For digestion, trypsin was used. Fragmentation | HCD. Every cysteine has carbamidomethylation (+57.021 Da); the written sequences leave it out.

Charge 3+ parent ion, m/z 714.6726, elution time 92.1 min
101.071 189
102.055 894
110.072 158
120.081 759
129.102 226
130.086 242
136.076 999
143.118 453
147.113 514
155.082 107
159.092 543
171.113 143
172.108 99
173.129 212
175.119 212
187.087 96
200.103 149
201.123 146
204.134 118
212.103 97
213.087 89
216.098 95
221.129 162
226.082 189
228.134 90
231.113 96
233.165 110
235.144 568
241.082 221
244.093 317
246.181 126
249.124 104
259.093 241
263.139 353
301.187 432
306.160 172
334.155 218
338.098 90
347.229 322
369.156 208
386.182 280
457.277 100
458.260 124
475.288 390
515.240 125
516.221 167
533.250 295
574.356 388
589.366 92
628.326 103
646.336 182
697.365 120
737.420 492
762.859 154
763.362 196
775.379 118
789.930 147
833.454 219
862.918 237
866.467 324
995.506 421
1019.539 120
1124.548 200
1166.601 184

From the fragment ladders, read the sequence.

The precursor at m/z 714.6726, charge 3+, has a neutral mass of 2140.996 Da.

For the y series, read from the C-terminus and start from water plus a proton (19.018):
y1 147.113: +128.095 = K
y2 246.181: +99.068 = V
y3 347.229: +101.048 = T
y4 475.288: +128.059 = Q
y5 574.356: +99.068 = V
y6 737.420: +163.064 = Y
y7 866.467: +129.047 = E
y8 995.506: +129.039 = possibly E
y9 1124.548: +129.042 = E
MH+ exceeds the last y ion by 1017.46, corresponding to an unread stretch

b series, N-terminal end first, starting from the mass of a proton (1.007):
b2 200.103: +199.096 = possibly A + Q (order not shown)
b3 386.182: +186.079 = W
b4 533.250: +147.068 = F
b5 646.336: +113.086 = L/I
b6 775.379: +129.043 = E

The complement of y 1124.548 lies 243.08 from b 775.379: possibly D + Q, or E + N, or G + W (order not shown)

Combined: [199.096]WFLE[243.08]E[129.039]EYVQTVK. These steps give only the mass of each gap. I and L are not distinguished.

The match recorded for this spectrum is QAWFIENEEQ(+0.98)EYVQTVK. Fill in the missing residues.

The gap of 199.096 is QA, calculated 199.096.
The gap of 243.08 is NE, calculated 243.086.
The gap of 129.039 is Q(+0.98), calculated 129.043.
Calculated mass 2140.995 Da; observed 2140.996 Da.

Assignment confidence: confident, 99%
Identified fragments: 136.076 imm Y; 102.055 imm E; 120.081 imm F; 235.144 internal-YV-CO; 159.092 imm W; 147.113 y1; 737.420 y6; 995.506 y8; 475.288 y4; 574.356 y5; 263.139 internal-YV; 866.467 y7; 347.229 y3; 244.093 internal-EN; 533.250 b4; 386.182 b3; 130.086 y1-NH3; 259.093 internal-EE; 129.102 y1-H2O; 241.082 internal-EE-H2O; 334.155 internal-WF; 173.129 internal-TV-CO; 369.156 b3-NH3; 1124.548 y9; 226.082 internal-EN-H2O; 101.071 a1; 646.336 b5; 306.160 internal-WF-CO; 516.221 b4-NH3; 200.103 b2; 201.123 internal-TV; 246.181 y2; 515.240 b4-H2O; 458.260 y4-NH3; 775.379 b6; 628.326 b5-H2O; 457.277 y4-H2O; 172.108 a2; 216.098 internal-EN-CO; 228.134 internal-VQ